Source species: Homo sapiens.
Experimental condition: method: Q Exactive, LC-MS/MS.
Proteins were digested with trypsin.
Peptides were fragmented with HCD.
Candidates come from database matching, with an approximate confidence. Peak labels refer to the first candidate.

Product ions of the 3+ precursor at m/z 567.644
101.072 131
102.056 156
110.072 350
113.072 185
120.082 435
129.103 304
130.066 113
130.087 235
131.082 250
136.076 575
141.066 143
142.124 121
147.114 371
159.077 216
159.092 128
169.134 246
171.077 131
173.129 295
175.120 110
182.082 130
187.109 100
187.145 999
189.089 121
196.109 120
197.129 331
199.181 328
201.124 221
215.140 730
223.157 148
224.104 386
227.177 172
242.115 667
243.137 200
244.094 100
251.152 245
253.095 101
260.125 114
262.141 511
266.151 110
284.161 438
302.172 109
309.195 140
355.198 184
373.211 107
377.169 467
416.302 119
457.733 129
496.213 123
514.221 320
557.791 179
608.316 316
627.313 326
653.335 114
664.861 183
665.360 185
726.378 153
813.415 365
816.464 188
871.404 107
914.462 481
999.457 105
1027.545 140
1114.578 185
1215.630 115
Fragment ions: 110.07 immonium H, 129.10 y1-H2O+, 130.09 y1-NH3+, 131.08 a2+, 141.07 b2-H2O+, 147.11 y1+, 159.08 b2+, 173.13 int SL-CO, 187.11 int SV, 187.15 int TI-CO, 189.09 y3++, 197.13 int TI-H2O, 199.18 int IL-CO, 201.12 int SL, 215.14 int TI, 223.16 int LH-CO, 227.18 int IL, 242.12 b3-H2O+, 251.15 int LH, 253.10 int HD, 260.13 b3+, 262.14 y2+, 284.16 int LTS-H2O, 302.17 int LTS, 355.20 b4-H2O+, 373.21 b4+, 377.17 y3+, 457.73 y8++, 496.21 y4-H2O+, 514.22 y4+, 557.79 y10++, 608.32 y11++, 627.31 y5+, 664.86 y12++, 665.36 y12++ iso1, 726.38 y6+, 813.42 y7+, 914.46 y8+, 1027.55 y9+, 1114.58 y10+, 1215.63 y11+
First choice: GTTILTSLTSVLHDN[+0.9840]K
Probability correct: 0.99
Modifications: deamidation on N15
Formula: C73H125N19O27
Residues whose order the peaks leave open: G1-T2